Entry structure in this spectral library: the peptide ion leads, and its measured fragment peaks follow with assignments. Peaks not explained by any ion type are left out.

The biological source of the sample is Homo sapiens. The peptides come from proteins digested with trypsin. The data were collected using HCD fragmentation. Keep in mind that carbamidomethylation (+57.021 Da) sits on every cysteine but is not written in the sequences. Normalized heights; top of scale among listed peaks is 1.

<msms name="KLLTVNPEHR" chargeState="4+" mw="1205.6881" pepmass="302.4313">
<peaks>
  <Peak mz="110.073" i="0.292" assignment="imm H"/>
  <Peak mz="158.094" i="0.051" assignment="y(1)-NH3+"/>
  <Peak mz="175.120" i="0.599" assignment="y(1)+"/>
  <Peak mz="212.110" i="0.124" assignment="y(3)-H2O++"/>
  <Peak mz="225.161" i="0.123" assignment="b(2)-NH3+"/>
  <Peak mz="269.642" i="0.779" assignment="y(4)++"/>
  <Peak mz="294.173" i="0.074" assignment="y(2)-H2O+"/>
  <Peak mz="312.180" i="1.000" assignment="y(2)+"/>
  <Peak mz="318.153" i="0.141" assignment="y(5)-NH3++"/>
  <Peak mz="326.665" i="0.327" assignment="y(5)++"/>
  <Peak mz="337.264" i="0.107" assignment="b(3)-H2O+"/>
  <Peak mz="338.247" i="0.111" assignment="b(3)-NH3+"/>
  <Peak mz="355.275" i="0.153" assignment="b(3)+"/>
  <Peak mz="423.214" i="0.141" assignment="y(3)-H2O+"/>
  <Peak mz="438.312" i="0.331" assignment="b(4)-H2O+"/>
  <Peak mz="441.226" i="0.297" assignment="y(3)+"/>
  <Peak mz="456.324" i="0.322" assignment="b(4)+"/>
  <Peak mz="538.278" i="0.798" assignment="y(4)+"/>
  <Peak mz="652.321" i="0.388" assignment="y(5)+"/>
</peaks>
</msms>
Confidence: very high, 99%

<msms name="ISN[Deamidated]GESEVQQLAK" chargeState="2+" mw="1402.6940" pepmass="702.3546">
<peaks>
  <Peak mz="129.102" i="0.505" assignment="y(1)-H2O+"/>
  <Peak mz="130.086" i="0.269" assignment="y(1)-NH3+"/>
  <Peak mz="145.061" i="0.156" assignment="N[Deamidated]G-CO internal"/>
  <Peak mz="147.113" i="0.678" assignment="y(1)+"/>
  <Peak mz="173.056" i="0.153" assignment="N[Deamidated]G internal"/>
  <Peak mz="173.129" i="1.000" assignment="a(2)+"/>
  <Peak mz="201.123" i="0.382" assignment="b(2)+"/>
  <Peak mz="203.066" i="0.141" assignment="SN[Deamidated] internal"/>
  <Peak mz="217.082" i="0.120" assignment="ES internal"/>
  <Peak mz="218.150" i="0.343" assignment="y(2)+"/>
  <Peak mz="228.135" i="0.156" assignment="VQ internal"/>
  <Peak mz="242.150" i="0.132" assignment="QL internal"/>
  <Peak mz="257.125" i="0.144" assignment="QQ internal"/>
  <Peak mz="260.087" i="0.133" assignment="SN[Deamidated]G internal"/>
  <Peak mz="274.104" i="0.127" assignment="GES internal"/>
  <Peak mz="302.098" i="0.241" assignment="N[Deamidated]GE internal"/>
  <Peak mz="331.234" i="0.292" assignment="y(3)+"/>
  <Peak mz="389.131" i="0.278" assignment="SN[Deamidated]GE internal"/>
  <Peak mz="442.268" i="0.196" assignment="y(4)-NH3+"/>
  <Peak mz="459.293" i="0.279" assignment="y(4)+"/>
  <Peak mz="570.325" i="0.307" assignment="y(5)-NH3+"/>
  <Peak mz="587.352" i="0.607" assignment="y(5)+"/>
  <Peak mz="686.419" i="0.546" assignment="y(6)+"/>
  <Peak mz="815.463" i="0.316" assignment="y(7)+"/>
  <Peak mz="902.495" i="0.981" assignment="y(8)+"/>
  <Peak mz="1031.536" i="0.247" assignment="y(9)+"/>
  <Peak mz="1088.560" i="0.426" assignment="y(10)+"/>
  <Peak mz="1203.587" i="0.377" assignment="y(11)+"/>
  <Peak mz="1272.603" i="0.137" assignment="y(12)-H2O+"/>
  <Peak mz="1290.618" i="0.474" assignment="y(12)+"/>
</peaks>
</msms>
Confidence: very high, 99%